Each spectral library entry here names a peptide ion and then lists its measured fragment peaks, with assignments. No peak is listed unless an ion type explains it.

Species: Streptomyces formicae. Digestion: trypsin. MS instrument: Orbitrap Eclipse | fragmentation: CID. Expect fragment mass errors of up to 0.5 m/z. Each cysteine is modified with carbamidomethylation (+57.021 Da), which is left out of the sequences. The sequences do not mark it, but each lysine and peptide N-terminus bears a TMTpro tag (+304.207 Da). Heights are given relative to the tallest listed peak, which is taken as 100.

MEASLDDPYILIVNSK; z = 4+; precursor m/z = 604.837
326.7 <16> (y3++)
376.2 <16> (y4++)
432.7 <11> (y5++)
451.3 <72> (y1)
452.3 <12> (y1 iso1)
538.3 <37> (y2)
565.3 <37> (b2)
636.3 <43> (b3)
637.3 <10> (b3 iso1)
652.4 <46> (y3)
653.4 <15> (y3 iso1)
675.9 <52> (y9++)
705.3 <66> (b4-H2O)
706.3 <19> (b4-H2O iso1)
720.3 <11> (b10++)
723.4 <62> (b4)
724.3 <32> (b4 iso1)
733.4 <45> (y10++)
751.4 <15> (y4)
776.9 <18> (b11++)
791.0 <100> (y11++)
833.4 <15> (b12++)
883.4 <12> (b13++)
1066.4 <11> (b7)
Confidence: very strong, 99%

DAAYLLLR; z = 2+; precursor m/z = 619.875
271.1 <8> (y2-NH3)
384.2 <8> (y3-NH3)
420.2 <55> (b1)
491.3 <21> (b2)
562.4 <11> (b3)
610.9 <50> (precursor-H2O++)
725.4 <41> (b4)
748.4 <8> (y6)
819.5 <100> (y7)
820.6 <14> (y7 iso1)
838.5 <51> (b5)
951.5 <59> (b6)
952.5 <8> (b6 iso1)
1064.7 <47> (b7)
1065.7 <9> (b7 iso1)
Confidence: very strong, 99%

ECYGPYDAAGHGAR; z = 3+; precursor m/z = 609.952
303.2 <15> (y3)
320.1 <14> (y7++)
440.2 <12> (y4)
497.3 <49> (y5)
507.7 <51> (y10++)
536.2 <33> (y11++)
568.3 <50> (y6)
594.3 <37> (b2)
595.2 <17> (b2 iso1)
604.1 <12> (precursor-H2O+++)
639.3 <33> (y7)
739.4 <22> (b3-H2O)
754.4 <43> (y8)
757.4 <53> (b3)
758.3 <12> (b3 iso1)
763.3 <15> (b11++)
814.4 <100> (b4)
815.3 <23> (b4 iso1)
827.4 <12> (b13++)
917.5 <16> (y9)
1014.4 <18> (y10)
1189.5 <10> (b7)
Confidence: very strong, 99%

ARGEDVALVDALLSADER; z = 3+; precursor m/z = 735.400
304.2 <41> (y2)
417.2 <44> (b5++)
419.2 <5> (y3)
466.8 <9> (b6++)
490.2 <10> (y4)
502.3 <23> (b7++)
544.8 <6> (y10++)
558.9 <48> (b8++)
577.3 <33> (y5)
578.2 <7> (y5 iso1)
608.3 <47> (b9++)
665.9 <92> (b10++)
690.3 <38> (y6)
691.4 <8> (y6 iso1)
700.5 <4> (b4-H2O)
701.5 <100> (b11++)
743.9 <4> (y14++)
757.9 <55> (b12++)
803.5 <17> (y7)
804.4 <5> (y7 iso1)
814.5 <33> (b13++)
833.5 <5> (b5)
848.9 <7> (b14-H2O++)
858.0 <15> (b14++)
874.5 <39> (y8)
875.5 <9> (y8 iso1)
951.0 <87> (b16++)
986.5 <4> (b7-NH3)
989.5 <40> (y9)
990.5 <11> (y9 iso1)
1003.5 <9> (b7)
1015.5 <9> (b17++)
1088.6 <19> (y10)
1089.6 <7> (y10 iso1)
1116.6 <9> (b8)
1201.7 <5> (y11)
1272.6 <4> (y12)
1371.7 <22> (y13)
1372.7 <11> (y13 iso1)
Confidence: very strong, 99%